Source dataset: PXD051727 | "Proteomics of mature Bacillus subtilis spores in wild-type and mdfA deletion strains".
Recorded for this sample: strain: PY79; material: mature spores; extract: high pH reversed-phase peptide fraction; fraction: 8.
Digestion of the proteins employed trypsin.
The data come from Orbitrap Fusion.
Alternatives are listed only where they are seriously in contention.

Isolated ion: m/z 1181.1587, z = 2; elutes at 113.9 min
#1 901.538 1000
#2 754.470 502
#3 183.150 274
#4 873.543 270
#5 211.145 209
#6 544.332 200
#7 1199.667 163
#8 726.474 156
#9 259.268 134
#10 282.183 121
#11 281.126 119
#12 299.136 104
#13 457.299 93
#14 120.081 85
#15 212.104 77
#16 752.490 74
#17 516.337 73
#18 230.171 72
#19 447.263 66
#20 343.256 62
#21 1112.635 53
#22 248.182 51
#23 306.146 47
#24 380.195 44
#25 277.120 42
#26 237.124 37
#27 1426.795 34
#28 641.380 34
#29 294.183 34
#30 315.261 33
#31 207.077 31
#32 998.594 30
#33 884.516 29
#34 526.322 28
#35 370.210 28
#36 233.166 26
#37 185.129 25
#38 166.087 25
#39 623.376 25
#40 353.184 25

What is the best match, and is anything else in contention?
- (tmt)-LNSPLFPNSVAGVIFEPLAF | 99%

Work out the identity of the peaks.
- 166.087: y(1)
- 237.124: y(2)
- 447.263: y(4)
- 343.256: b(1)
- 457.299: b(2)
- 544.332: b(3)
- 641.380: b(4)
- 754.470: b(5)
- 901.538: b(6)
- 998.594: b(7)
- 1112.635: b(8)
- 1199.667: b(9)
- 1426.795: b(12)
- 526.322: b(3)-H2O
- 623.376: b(4)-H2O
- 884.516: b(6)-NH3
- 315.261: a(1)
- 516.337: a(3)
- 726.474: a(5)
- 873.543: a(6)
- 183.150: int(PL-CO)
- 185.129: int(LA)
- 211.145: int(PL)
- 212.104: int(PN)
- 277.120: int(FE)
- 281.126: int(NSP-H2O)
- 282.183: int(PLA)
- 299.136: int(NSP)
- 120.081: immonium F
- 230.171: intact tag

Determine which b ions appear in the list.
b1, b2, b3, b4, b5, b6, b7, b8, b9 and b12.

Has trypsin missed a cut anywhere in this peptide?
The peptide contains none.

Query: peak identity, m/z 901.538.
m/z 901.538 = b(6); the first 6 residues (LNSPLF), charge 1+.